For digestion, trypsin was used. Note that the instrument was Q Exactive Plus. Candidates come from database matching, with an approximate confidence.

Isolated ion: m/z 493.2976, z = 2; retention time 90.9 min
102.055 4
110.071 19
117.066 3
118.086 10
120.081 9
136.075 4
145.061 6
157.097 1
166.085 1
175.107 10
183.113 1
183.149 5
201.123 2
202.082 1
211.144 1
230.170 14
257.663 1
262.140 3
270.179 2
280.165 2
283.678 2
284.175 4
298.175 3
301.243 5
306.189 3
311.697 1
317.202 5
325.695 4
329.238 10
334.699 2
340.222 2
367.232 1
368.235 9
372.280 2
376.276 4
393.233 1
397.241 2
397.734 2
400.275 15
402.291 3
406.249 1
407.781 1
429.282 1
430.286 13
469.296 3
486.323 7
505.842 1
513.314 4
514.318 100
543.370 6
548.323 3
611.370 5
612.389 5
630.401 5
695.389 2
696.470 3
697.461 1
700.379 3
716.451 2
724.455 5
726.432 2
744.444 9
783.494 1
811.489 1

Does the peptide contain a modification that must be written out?
Yes, this peptide carries a TMT 6/10/11-plex tag on the N-terminus.

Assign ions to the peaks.
514.32 -> b3 | 400.28 -> b2 | 230.17 -> tag ion | 118.09 -> y1 | 329.24 -> b1 | 175.11 -> y2 | 486.32 -> a3 | 145.06 -> internal SG | 301.24 -> a1 | 611.37 -> b4 | 183.15 -> internal PL-CO | 724.46 -> b5 | 262.14 -> y3 | 117.07 -> internal SG-CO | 298.18 -> internal PLS | 280.17 -> internal PLS-H2O | 372.28 -> a2 | 201.12 -> internal LS | 811.49 -> b6 | 211.14 -> internal PL | 157.10 -> y2-H2O | 783.49 -> a6 | 183.11 -> internal LS-H2O

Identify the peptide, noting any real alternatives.
[TMT6plex]-VANPLSGV
ID confidence: 0.99

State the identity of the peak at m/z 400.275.
m/z 400.275: b2, the first 2 residues (VA), charge 1+.

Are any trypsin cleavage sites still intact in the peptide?
There are none.

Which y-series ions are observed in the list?
y1, y2 and y3.

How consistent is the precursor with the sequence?
The computed m/z is 493.2976; the error is therefore 0.0 ppm.